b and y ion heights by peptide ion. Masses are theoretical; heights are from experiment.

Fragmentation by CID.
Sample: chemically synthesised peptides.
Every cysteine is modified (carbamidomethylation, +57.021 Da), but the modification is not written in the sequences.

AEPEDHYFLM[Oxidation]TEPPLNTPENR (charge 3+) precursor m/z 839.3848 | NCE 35
519.272:100% (y9++)
740.308:52% (b12++)
1037.537:45% (y9)
1479.610:28% (b12)
940.485:7% (y8)
788.835:7% (b13++)
515.257:6% (y4)
675.787:5% (b11++)
730.348:4% (y6)
616.305:3% (y5)
950.925:3% (b16++)
625.263:3% (b10++)
1102.484:2% (b9)
470.746:2% (y8++)
893.903:2% (b15++)
989.400:2% (b8)
1249.519:2% (b10)
634.318:2% (y11++)
289.162:2% (y2)
679.268:1% (b6)
764.377:1% (y13++)
843.432:1% (y7)
1166.580:1% (y10)
1267.628:1% (y11)
1158.534:1% (y19++)
551.746:1% (b9++)
1350.567:1% (b11)
707.835:1% (y12++)
422.220:1% (y7++)
427.182:1% (b4)
258.132:1% (y4++)
495.204:1% (b8++)
987.973:1% (y16++)
1110.007:1% (y18++)
842.332:1% (b7)
1049.975:1% (b18++)
1223.055:1% (y20++)
418.204:1% (y3)
308.656:1% (y5++)
1527.747:1% (y13)

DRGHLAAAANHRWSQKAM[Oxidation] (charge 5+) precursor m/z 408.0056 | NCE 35
391.858:100% (y9+++)
486.574:57% (y13+++)
466.216:46% (b4)
396.709:21% (b8++)
361.191:21% (b7++)
462.895:21% (y12+++)
530.261:18% (y8++)
461.732:18% (y7++)
524.268:16% (y14+++)
432.228:14% (b9++)
290.154:13% (b5++)
290.642:13% (y5++)
233.611:11% (b4++)
325.672:10% (b6++)
489.249:8% (b10++)
372.188:6% (b11+++)
693.838:6% (y12++)
365.185:6% (y3)
493.244:6% (y4)
439.216:5% (y11+++)
622.801:5% (y10++)
326.502:5% (b10+++)
587.283:5% (y9++)
658.320:5% (y11++)
650.337:4% (b6)
579.300:3% (b5)
424.222:3% (b12+++)
166.053:3% (y1)
580.276:2% (y5)
415.537:2% (y10+++)
515.259:2% (b14+++)
729.357:1% (y13++)
721.374:1% (b7)
237.090:1% (y2)
329.157:1% (b3)
569.955:1% (y15+++)
766.355:1% (y6)
588.962:1% (y16+++)
600.644:1% (b16+++)
640.996:1% (y17+++)
247.126:1% (y4++)
272.135:1% (b2)
217.450:1% (b6+++)
792.411:1% (b8)
308.157:1% (y7+++)
288.488:1% (b9+++)
635.829:1% (b12++)
863.448:1% (b9)
183.096:1% (y3++)
241.130:1% (b7+++)
156.077:1% (b4+++)
165.082:1% (b3++)
836.414:1% (b15++)
772.385:1% (b14++)
922.456:1% (y7)
977.491:1% (b10)
1059.515:1% (y8)

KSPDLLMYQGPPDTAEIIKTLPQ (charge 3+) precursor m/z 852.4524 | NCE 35
1156.614:100% (b21++)
699.440:21% (y6)
928.959:18% (b17++)
711.896:16% (y13++)
586.356:15% (y5)
985.501:14% (b18++)
941.567:14% (y8)
807.895:12% (b15++)
872.417:12% (b16++)
740.406:12% (y14++)
812.524:12% (y7)
785.423:11% (b7)
885.967:11% (y16++)
1076.544:11% (b9)
1100.072:10% (b20++)
244.129:10% (y2)
1133.566:9% (b10)
951.487:8% (y17++)
1049.548:8% (b19++)
654.382:7% (b6)
772.377:7% (b14++)
948.486:7% (b8)
1012.604:6% (y9)
1205.140:6% (b22++)
804.436:6% (y15++)
721.853:5% (b13++)
1170.611:5% (y21++)
1008.030:3% (y18++)
1113.651:3% (y10)
541.298:2% (b5)
1325.731:2% (y12)
357.213:1% (y3)
1064.572:1% (y19++)
1479.805:1% (y14)
615.813:1% (b11++)
663.369:1% (y12++)
458.261:1% (y4)
1214.127:1% (y22++)
1228.678:1% (y11)
1442.698:1% (b13)
664.339:1% (b12++)
567.287:1% (b10++)
1422.784:1% (y13)
428.214:1% (b4)
1230.619:1% (b11)
1614.783:1% (b15)
1743.826:1% (b16)
1543.746:1% (b14)
557.329:1% (y10++)
1327.672:1% (b12)
471.287:1% (y8++)
393.215:1% (b7++)
614.843:1% (y11++)
313.187:1% (b3)
1856.910:1% (b17)
1770.927:1% (y16)
350.224:1% (y6++)
271.153:1% (b5++)
1607.864:1% (y15)
1969.994:1% (b18)

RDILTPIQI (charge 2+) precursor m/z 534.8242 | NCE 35
599.351:100% (b5)
470.297:80% (y4)
469.277:67% (b8++)
809.488:27% (b7)
405.248:16% (b7++)
498.303:12% (b4)
260.160:11% (y2)
937.547:10% (b8)
571.345:8% (y5)
348.706:5% (b6++)
385.219:1% (b3)
373.245:1% (y3)
684.429:1% (y6)
696.404:1% (b6)
272.135:1% (b2)
300.179:1% (b5++)
797.513:1% (y7)
912.540:1% (y8)

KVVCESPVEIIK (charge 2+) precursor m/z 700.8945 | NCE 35
1173.618:100% (y10)
1074.550:73% (y9)
1141.592:60% (b10)
1028.508:54% (b9)
785.477:51% (y7)
914.519:39% (y8)
1272.687:38% (y11)
1254.676:35% (b11)
514.758:20% (b9++)
260.197:18% (y2)
616.312:17% (b5)
571.300:14% (b10++)
373.281:12% (y3)
899.466:11% (b8)
537.779:11% (y9++)
327.239:10% (b3)
502.324:10% (y4)
587.313:9% (y10++)
636.847:7% (y11++)
487.270:5% (b4)
228.171:4% (b2)
627.842:2% (b11++)
400.702:2% (b7++)
601.392:2% (y5)
450.236:1% (b8++)
800.397:1% (b7)
703.344:1% (b6)
457.763:1% (y8++)
393.242:1% (y7++)
352.176:1% (b6++)

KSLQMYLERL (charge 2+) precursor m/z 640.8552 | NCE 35
1152.608:100% (y9)
824.433:74% (y6)
575.308:67% (b9++)
693.393:61% (y5)
952.492:52% (y7)
1065.576:49% (y8)
530.330:24% (y4)
993.507:16% (b8)
288.203:15% (y2)
417.246:15% (y3)
864.465:11% (b7)
588.317:11% (b5)
751.381:10% (b6)
329.218:6% (b3)
216.134:4% (b2)
457.277:3% (b4)
576.808:2% (y9++)
533.292:2% (y8++)
476.750:1% (y7++)
376.194:1% (b6++)
497.257:1% (b8++)
1149.609:1% (b9)
432.736:1% (b7++)
347.200:1% (y5++)

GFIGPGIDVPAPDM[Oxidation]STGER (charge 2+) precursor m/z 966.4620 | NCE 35
1076.468:100% (y10)
856.456:39% (b9)
807.875:38% (y16++)
908.378:27% (y8)
1290.563:25% (y12)
779.364:23% (y15++)
1175.536:18% (y11)
864.417:16% (y17++)
1024.546:13% (b11)
642.361:9% (b7)
757.388:7% (b8)
696.298:5% (y6)
1557.721:3% (y15)
529.277:2% (b6)
1236.626:2% (b13)
1614.743:2% (y16)
1403.647:2% (y13)
979.415:2% (y9)
811.325:2% (y7)
549.263:2% (y5)
462.231:1% (y4)
953.509:1% (b10)
1757.805:1% (b18)
1460.669:1% (y14)
1383.661:1% (b14)
375.203:1% (b4)
361.183:1% (y3)
1470.693:1% (b15)
1571.741:1% (b16)
318.181:1% (b3)
472.255:1% (b5)
538.737:1% (y10++)
937.951:1% (y18++)
1121.599:1% (b12)
730.838:1% (y14++)
588.272:1% (y11++)
1628.762:1% (b17)
490.211:1% (y9++)
304.162:1% (y2)
702.327:1% (y13++)

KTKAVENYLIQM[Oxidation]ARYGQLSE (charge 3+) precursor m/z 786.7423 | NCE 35
1062.567:100% (b18++)
1006.025:93% (b17++)
831.953:39% (b14++)
913.485:23% (b15++)
1106.083:18% (b19++)
941.996:18% (b16++)
753.903:15% (b13++)
718.384:12% (b12++)
923.458:12% (y8)
580.837:11% (b10++)
696.320:10% (y6)
852.421:9% (y7)
644.867:8% (b11++)
1198.552:8% (y10)
1070.494:7% (y9)
656.322:6% (y11++)
1160.667:6% (b10)
1047.583:5% (b9)
712.864:5% (y12++)
524.295:5% (b9++)
657.393:4% (b6)
1311.636:4% (y11)
235.092:4% (y2)
348.177:4% (y3)
528.350:4% (b5)
599.780:3% (y10++)
1115.562:3% (y19++)
771.436:2% (b7)
934.499:2% (b8)
1065.038:2% (y18++)
476.235:2% (y4)
533.257:2% (y5)
851.417:1% (y14++)
965.472:1% (y16++)
462.233:1% (y8++)
915.938:1% (y15++)
358.245:1% (b3)
429.282:1% (b4)
1288.726:1% (b11)
386.222:1% (b7++)
1424.720:1% (y12)
329.200:1% (b6++)
467.753:1% (b8++)
794.395:1% (y13++)
230.150:1% (b2)
1506.798:1% (b13)
1435.761:1% (b12)
1587.784:1% (y13)
1662.900:1% (b14)

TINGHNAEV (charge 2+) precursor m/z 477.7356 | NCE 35
419.196:100% (b8++)
740.332:92% (y7)
837.385:56% (b8)
215.139:31% (b2)
708.342:22% (b7)
626.289:7% (y6)
247.129:4% (y2)
329.182:3% (b3)
370.670:3% (y7++)
523.262:3% (b5)
354.675:3% (b7++)
637.305:3% (b6)
432.209:2% (y4)
569.268:2% (y5)
318.166:1% (y3)
313.648:1% (y6++)
319.156:1% (b6++)
853.416:1% (y8)
285.138:1% (y5++)

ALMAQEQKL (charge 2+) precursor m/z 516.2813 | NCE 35
450.734:100% (b8++)
260.197:60% (y2)
716.394:58% (y6)
424.221:56% (y7++)
847.434:47% (y7)
772.366:42% (b7)
900.461:24% (b8)
387.206:23% (b4)
645.357:22% (y5)
185.128:19% (b2)
316.169:17% (b3)
480.763:14% (y8++)
644.307:12% (b6)
388.255:12% (y3)
358.701:11% (y6++)
323.182:1% (y5++)

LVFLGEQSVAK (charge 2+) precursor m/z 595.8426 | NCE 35
718.373:100% (y7)
489.766:92% (y9++)
978.525:85% (y9)
831.457:37% (y8)
360.228:35% (b3)
473.312:31% (b4)
973.535:27% (b9)
213.160:16% (b2)
661.352:15% (y6)
1044.572:15% (b10)
218.150:13% (y2)
530.334:12% (b5)
404.250:12% (y4)
787.435:10% (b7)
532.309:10% (y5)
874.467:10% (b8)
539.301:9% (y10++)
416.232:9% (y8++)
659.376:7% (b6)
317.218:7% (y3)
1077.594:2% (y10)
331.179:1% (y6++)
266.658:1% (y5++)